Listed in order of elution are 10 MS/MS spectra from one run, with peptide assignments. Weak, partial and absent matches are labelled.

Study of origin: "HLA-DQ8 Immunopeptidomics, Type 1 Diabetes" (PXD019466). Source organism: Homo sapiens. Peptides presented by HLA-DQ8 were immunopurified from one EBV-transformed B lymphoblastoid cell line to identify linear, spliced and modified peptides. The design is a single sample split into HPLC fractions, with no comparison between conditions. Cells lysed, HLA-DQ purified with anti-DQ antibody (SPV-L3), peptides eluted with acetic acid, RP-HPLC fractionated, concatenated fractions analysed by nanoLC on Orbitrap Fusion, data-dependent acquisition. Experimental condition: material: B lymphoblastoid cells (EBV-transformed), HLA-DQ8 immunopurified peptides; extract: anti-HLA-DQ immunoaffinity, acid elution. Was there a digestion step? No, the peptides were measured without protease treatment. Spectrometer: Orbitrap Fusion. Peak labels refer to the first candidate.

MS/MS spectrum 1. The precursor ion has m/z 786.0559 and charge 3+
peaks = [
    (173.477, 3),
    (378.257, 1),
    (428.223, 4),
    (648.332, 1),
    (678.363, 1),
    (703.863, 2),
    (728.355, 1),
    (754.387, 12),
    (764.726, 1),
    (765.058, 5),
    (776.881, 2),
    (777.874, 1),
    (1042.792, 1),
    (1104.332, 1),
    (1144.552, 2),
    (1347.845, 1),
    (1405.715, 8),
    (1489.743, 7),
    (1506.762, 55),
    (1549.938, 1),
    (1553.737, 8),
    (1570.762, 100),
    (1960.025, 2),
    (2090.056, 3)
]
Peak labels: none made
Proposed peptide: no peptide assigned

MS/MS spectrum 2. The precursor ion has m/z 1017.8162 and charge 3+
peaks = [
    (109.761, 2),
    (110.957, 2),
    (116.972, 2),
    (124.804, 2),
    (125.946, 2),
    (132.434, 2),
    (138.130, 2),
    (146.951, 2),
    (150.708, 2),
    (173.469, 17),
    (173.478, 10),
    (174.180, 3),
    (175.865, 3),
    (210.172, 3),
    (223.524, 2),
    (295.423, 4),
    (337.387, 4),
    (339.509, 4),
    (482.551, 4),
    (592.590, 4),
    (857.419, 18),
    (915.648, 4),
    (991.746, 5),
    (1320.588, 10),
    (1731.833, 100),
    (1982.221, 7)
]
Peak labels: none made
Proposed peptide: no reliable match

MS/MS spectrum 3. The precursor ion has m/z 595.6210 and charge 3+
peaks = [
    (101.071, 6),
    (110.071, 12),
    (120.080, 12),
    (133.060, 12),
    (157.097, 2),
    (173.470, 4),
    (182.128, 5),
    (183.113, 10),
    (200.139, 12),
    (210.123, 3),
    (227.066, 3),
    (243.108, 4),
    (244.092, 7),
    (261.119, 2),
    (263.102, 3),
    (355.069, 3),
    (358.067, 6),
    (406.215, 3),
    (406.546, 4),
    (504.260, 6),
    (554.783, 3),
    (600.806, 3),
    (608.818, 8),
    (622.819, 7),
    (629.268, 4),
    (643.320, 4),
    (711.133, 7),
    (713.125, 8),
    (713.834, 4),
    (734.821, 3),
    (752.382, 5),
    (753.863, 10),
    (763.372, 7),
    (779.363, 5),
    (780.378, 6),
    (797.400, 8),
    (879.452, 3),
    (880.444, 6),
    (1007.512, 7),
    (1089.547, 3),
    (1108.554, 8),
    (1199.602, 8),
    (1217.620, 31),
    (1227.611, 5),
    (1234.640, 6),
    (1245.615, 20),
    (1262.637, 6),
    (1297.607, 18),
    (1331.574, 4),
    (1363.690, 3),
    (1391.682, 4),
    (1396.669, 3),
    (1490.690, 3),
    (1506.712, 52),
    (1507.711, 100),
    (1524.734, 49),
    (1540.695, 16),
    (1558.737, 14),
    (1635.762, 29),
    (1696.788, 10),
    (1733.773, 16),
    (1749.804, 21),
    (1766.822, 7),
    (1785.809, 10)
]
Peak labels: y1 = 133.060; y2 = 261.119; y12(2+) = 779.363; b6 = 797.400; b10 = 1262.637; b12 = 1524.734; y2-H2O = 243.108; y2-NH3 = 244.092; y12-NH3 = 1540.695; b2-H2O = 210.123; b5-NH3 = 643.320; b6-NH3 = 780.378; b7-NH3 = 879.452; b8-NH3 = 1007.512; b8-NH3(2+) = 504.260; b9-NH3 = 1108.554; b9-NH3(2+) = 554.783; b10-NH3 = 1245.615; b10-H2O(2+) = 622.819; b12-H2O = 1506.712; b12-NH3 = 1507.711; b12-H2O(2+) = 753.863; b13-NH3 = 1635.762; a1 = 101.071; a2 = 200.139; a10 = 1234.640; internal FD = 263.102; immonium H = 110.071; immonium F = 120.080
Proposed peptide: QVFERHVQTHFDQN, probability 90%
Modified residues: none

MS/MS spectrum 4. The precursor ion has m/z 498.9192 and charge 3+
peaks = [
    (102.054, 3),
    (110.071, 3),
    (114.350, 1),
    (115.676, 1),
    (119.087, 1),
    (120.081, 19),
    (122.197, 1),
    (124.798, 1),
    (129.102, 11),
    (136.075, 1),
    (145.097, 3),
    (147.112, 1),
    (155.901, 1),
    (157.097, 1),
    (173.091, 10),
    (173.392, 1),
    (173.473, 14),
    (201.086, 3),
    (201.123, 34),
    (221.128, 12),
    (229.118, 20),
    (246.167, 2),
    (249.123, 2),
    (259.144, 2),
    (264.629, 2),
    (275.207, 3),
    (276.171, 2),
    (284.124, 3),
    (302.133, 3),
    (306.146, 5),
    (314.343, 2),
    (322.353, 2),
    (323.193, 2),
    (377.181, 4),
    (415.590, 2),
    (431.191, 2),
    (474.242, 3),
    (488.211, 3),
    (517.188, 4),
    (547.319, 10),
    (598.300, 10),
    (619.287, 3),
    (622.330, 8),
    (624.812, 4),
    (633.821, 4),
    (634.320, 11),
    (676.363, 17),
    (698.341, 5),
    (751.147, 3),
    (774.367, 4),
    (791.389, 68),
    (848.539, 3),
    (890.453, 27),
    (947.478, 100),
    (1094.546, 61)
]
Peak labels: none made
Proposed peptide: no reliable match

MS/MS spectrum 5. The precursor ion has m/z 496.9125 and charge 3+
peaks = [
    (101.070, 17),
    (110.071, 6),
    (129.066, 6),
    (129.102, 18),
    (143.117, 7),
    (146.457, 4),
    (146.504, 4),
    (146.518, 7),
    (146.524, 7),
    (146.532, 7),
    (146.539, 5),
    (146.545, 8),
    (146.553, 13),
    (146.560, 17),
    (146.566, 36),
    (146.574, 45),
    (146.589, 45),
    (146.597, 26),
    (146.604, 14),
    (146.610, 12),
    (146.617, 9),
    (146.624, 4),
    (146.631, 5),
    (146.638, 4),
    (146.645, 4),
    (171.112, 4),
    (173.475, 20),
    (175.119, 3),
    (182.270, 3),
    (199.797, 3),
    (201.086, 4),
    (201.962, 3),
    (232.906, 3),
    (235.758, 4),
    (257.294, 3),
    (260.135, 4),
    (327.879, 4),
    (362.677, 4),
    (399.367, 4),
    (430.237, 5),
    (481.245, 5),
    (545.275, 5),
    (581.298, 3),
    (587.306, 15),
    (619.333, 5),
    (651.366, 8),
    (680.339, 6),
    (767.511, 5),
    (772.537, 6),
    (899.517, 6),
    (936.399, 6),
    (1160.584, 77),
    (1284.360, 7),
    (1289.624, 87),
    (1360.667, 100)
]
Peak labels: y1 = 175.119; y7(2+) = 481.245; y8(2+) = 545.275; y9 = 1160.584; y10 = 1289.624; y11 = 1360.667; b2 = 129.066; a2 = 101.070; internal AE = 201.086
Proposed peptide: GAAEAQMRQEIER, probability 70%; else something unlisted, probability 30%

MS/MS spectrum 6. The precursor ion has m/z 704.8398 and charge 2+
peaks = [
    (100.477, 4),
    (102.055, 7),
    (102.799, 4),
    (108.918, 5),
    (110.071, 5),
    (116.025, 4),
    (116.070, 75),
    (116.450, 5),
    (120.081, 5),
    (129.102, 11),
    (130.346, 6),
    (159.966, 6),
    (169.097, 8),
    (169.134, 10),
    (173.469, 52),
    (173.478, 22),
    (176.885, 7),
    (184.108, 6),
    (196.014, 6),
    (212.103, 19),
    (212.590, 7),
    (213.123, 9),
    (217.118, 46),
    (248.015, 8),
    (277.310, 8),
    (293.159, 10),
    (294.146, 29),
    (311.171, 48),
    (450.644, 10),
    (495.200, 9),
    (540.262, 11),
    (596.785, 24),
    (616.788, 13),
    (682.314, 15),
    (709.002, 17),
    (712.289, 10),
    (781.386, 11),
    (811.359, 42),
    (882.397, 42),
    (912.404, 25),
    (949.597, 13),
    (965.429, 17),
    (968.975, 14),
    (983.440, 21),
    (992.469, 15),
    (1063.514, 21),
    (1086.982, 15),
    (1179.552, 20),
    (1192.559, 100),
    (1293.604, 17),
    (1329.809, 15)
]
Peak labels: y1 = 116.070; y2 = 217.118; b2 = 212.103; b3 = 311.171; b10 = 992.469; b11 = 1063.514; b12 = 1192.559; b12(2+) = 596.785; b13 = 1293.604; y12-H2O = 1179.552; b3-H2O = 293.159; b3-NH3 = 294.146; a2 = 184.108; immonium E = 102.055; immonium H = 110.071
Proposed peptide: NPVASLGHSEAETP, probability 90%
Modified residues: none

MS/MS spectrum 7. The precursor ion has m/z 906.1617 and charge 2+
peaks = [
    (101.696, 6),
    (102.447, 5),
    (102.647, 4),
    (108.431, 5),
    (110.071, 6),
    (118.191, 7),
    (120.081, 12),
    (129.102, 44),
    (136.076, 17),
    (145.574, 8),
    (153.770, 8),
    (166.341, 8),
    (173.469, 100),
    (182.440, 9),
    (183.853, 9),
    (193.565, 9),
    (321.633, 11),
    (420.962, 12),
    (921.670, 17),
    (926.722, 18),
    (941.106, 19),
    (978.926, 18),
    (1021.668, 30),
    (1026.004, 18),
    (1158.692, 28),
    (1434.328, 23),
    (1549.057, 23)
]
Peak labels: none made
Proposed peptide: not identified

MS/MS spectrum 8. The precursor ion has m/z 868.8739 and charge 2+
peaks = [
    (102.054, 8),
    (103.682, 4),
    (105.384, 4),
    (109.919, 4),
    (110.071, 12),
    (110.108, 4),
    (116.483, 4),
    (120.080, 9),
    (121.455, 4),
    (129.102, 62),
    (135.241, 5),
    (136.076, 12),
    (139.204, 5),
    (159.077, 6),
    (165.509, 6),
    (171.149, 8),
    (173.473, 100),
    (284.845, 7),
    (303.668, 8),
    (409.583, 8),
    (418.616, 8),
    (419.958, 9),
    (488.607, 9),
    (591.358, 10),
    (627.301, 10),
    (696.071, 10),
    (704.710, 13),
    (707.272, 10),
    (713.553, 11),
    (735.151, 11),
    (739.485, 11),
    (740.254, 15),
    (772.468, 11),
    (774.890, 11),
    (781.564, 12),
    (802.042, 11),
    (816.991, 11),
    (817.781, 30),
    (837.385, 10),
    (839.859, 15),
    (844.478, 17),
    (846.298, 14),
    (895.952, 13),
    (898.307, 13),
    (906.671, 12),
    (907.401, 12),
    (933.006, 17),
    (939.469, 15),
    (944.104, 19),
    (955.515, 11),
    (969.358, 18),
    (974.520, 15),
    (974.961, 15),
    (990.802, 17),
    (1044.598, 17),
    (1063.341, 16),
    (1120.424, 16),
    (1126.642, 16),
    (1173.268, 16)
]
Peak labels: none made
Proposed peptide: none found

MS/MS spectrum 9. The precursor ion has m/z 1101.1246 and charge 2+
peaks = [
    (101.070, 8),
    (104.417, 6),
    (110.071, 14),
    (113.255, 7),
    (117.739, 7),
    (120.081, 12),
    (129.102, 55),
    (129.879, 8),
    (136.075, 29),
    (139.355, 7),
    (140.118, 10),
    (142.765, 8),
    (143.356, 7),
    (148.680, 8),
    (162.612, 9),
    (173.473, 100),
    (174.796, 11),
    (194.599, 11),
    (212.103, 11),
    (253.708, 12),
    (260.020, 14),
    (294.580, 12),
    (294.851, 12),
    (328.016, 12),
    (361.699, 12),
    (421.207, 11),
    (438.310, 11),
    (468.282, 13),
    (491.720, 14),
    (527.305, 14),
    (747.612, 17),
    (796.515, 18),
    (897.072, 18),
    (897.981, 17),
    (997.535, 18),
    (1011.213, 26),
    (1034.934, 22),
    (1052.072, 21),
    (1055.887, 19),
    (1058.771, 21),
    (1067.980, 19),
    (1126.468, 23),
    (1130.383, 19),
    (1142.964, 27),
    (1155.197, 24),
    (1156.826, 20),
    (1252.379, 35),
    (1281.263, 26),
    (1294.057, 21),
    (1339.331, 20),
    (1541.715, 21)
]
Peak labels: none made
Proposed peptide: no reliable match

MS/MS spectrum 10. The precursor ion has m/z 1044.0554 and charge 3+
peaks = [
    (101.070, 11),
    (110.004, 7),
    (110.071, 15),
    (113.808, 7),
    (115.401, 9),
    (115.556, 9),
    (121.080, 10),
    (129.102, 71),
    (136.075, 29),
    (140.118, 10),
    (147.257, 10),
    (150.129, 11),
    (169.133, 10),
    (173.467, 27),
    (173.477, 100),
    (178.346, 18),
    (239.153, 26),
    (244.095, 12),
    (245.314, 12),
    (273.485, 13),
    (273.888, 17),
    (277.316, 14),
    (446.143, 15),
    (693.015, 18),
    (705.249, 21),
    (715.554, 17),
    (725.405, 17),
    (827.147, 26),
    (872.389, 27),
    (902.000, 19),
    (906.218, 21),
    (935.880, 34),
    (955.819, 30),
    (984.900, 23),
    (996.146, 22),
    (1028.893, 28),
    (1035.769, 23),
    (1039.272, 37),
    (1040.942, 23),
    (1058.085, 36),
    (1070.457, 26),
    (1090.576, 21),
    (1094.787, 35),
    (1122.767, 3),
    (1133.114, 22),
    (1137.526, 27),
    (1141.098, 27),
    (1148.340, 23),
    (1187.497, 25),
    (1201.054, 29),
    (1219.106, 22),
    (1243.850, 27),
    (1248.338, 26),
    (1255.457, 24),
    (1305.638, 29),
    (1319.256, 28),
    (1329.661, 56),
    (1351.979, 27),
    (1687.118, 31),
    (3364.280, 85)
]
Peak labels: none made
Proposed peptide: none found